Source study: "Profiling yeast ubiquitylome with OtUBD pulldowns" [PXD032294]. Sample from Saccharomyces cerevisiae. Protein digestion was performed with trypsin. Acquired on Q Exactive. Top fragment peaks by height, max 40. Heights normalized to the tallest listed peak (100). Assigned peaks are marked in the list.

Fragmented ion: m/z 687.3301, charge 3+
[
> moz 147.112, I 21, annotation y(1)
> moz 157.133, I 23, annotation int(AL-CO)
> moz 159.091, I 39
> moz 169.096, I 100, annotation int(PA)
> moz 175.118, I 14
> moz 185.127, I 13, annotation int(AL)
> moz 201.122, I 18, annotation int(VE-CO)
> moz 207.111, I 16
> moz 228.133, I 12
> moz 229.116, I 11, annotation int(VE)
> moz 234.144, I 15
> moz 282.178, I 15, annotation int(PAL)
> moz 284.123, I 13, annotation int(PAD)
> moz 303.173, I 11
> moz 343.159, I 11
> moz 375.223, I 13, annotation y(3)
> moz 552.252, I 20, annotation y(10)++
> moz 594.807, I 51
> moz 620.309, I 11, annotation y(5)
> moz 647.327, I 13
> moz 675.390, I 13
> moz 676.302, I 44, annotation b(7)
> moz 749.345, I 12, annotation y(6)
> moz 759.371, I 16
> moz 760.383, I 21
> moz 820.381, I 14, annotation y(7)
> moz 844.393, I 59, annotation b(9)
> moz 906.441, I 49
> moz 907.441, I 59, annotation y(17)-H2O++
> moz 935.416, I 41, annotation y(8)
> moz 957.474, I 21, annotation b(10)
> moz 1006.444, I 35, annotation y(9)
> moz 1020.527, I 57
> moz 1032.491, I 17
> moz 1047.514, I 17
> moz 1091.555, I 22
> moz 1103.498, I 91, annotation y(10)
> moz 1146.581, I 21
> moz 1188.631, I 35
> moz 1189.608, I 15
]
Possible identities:
1. GGNKGDFPALPADAENMVEK - 0.99
Modified residues: none
Formula: C88H138N24O31S
Calculated mass: 2058.9681 Da
Precursor error: +0.2 ppm
Matched intensity: 58%
Backbone bonds with an ion: 10 of 19
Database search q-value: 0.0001
Species: Saccharomyces cerevisiae
Neutral mass: 2058.968 Da